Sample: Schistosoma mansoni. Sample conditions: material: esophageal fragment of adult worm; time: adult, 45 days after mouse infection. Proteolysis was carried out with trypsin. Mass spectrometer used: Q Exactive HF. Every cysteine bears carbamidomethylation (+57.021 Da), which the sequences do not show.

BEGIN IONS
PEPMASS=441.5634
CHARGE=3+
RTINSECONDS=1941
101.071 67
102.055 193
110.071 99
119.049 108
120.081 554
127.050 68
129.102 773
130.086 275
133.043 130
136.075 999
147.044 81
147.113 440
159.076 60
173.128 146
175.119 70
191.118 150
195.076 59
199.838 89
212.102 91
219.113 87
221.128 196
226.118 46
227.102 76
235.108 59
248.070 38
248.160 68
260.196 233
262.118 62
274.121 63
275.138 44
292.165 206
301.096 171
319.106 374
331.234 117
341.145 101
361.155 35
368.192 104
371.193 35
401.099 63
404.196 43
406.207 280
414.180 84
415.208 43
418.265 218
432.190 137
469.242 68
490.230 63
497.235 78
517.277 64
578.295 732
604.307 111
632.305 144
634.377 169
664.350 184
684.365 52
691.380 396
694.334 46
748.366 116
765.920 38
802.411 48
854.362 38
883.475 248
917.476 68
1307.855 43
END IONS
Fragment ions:
y1 +K 147.11
y2 +I 260.20
y3 +A 331.23
y4 +S 418.27
y5 +C 578.30
y6 +I 691.38
y8 +PE 917.48
b2 +YK 292.17
b3 +N 406.21
b5 +PE 632.31
y1-H2O 129.10
y1-NH3 130.09
y7-H2O 802.41
b2-NH3 275.14
a5 604.31
SA internal 159.08
NP internal 212.10
PE internal 227.10
CS internal 248.07
IC internal 274.12
CSA-H2O internal 301.10
CSA internal 319.11
NPE internal 341.15
ICS internal 361.16
ICSA internal 432.19
KNPE internal 469.24
Imm-E 102.06
Imm-C(cam) 133.04
Imm-Y 136.08
Putative peptide: YKNPEICSAIK
Estimated confidence: 99%
Molecular formula: C58H95N15O18S | Theoretical neutral mass: 1321.6700 Da | Mass error: -1.2 ppm | Explained intensity: 65% | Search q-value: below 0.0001 | Observed mass: 1321.668 Da